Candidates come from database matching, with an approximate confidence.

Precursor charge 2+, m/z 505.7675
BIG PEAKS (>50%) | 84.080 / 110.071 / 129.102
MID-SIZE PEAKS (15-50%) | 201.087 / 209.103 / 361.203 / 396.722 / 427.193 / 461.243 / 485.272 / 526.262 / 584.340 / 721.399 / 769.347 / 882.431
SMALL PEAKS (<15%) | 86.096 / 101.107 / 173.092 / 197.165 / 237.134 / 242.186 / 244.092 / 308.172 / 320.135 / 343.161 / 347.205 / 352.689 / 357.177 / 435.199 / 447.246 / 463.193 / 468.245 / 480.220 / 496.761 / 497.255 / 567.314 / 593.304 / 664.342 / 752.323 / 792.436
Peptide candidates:
1. KLQDVHAEA (0.99)
PTMs: none
Explained intensity: 81%
Bonds covered: 7 of 8
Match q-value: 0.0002
Protein: Interferon-induced protein with tetratricopeptide repeats 5 (IFIT5, Q13325)
Residues: 224-232
Organism: Homo sapiens
Neutral mass: 1009.520 Da
Residues the ladder does not order: Q3-D4
Annotation:
84.080 Imm-K-NH3
86.096 Imm-L/I
101.107 a1
110.071 Imm-H
201.087 y2-H2O
209.103 internal HA
237.134 internal VH
242.186 b2
244.092 internal QD
308.172 internal VHA
343.161 internal QDV
352.689 b6-NH3++
357.177 internal LQD
361.203 b6++
396.722 b7++
427.193 y4
461.243 b8++
468.245 b4-NH3
480.220 internal QDVH
485.272 b4
496.761 p-H2O++
497.255 p-NH3++
526.262 y5
567.314 b5-NH3
584.340 b5
721.399 b6
752.323 y7-NH3
769.347 y7
792.436 b7
882.431 y8

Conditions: The biological source of the sample is Homo sapiens. Sample details: run type: fraction series; strain: SK-N-MC expressing HLA-A*02:01; material: cells; health: Ewing sarcoma; treatment: interferon gamma; dose: 100 IU/mL; time: 24 h; extract: HLA class I peptides (bb7.2 immunoprecipitation); fraction: 9. No protease was added before measurement. The instrument in this experiment was Orbitrap Fusion; ions were fragmented by HCD.